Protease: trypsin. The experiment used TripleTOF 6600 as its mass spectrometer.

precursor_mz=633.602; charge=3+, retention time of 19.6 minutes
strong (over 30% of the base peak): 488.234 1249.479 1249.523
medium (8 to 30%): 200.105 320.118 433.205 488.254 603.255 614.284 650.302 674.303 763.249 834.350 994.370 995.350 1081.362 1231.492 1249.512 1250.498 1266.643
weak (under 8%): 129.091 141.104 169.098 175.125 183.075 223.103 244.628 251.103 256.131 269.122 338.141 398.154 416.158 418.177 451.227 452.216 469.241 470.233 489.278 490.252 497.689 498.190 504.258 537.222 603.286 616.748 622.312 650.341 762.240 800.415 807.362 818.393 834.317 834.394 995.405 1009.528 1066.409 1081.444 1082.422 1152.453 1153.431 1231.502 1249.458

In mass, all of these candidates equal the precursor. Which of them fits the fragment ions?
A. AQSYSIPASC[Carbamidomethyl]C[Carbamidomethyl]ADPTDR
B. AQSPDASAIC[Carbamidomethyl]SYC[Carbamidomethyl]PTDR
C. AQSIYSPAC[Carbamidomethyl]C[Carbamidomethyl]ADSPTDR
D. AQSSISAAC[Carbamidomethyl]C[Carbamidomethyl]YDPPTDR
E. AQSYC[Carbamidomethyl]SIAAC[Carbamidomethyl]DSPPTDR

A.

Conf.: secure, 99%
Interpreted peaks: 488.254 (y_4); 244.628 (y_4++); 674.303 (y_6); 834.350 (y_7); 994.370 (y_8); 497.689 (y_8++); 1152.453 (y_10); 1249.479 (y_11); 200.105 (b_2); 537.222 (b_5); 650.302 (b_6); 818.393 (b_8); 470.233 (y_4-H2O); 1231.492 (y_11-H2O); 616.748 (y_11-NH3++); 183.075 (b_2-NH3); 269.122 (b_3-H2O); 141.104 (internal-PA-CO); 169.098 (internal-PA); 251.103 (internal-SY); 256.131 (internal-PAS); 416.158 (internal-PASC[Carbamidomethyl])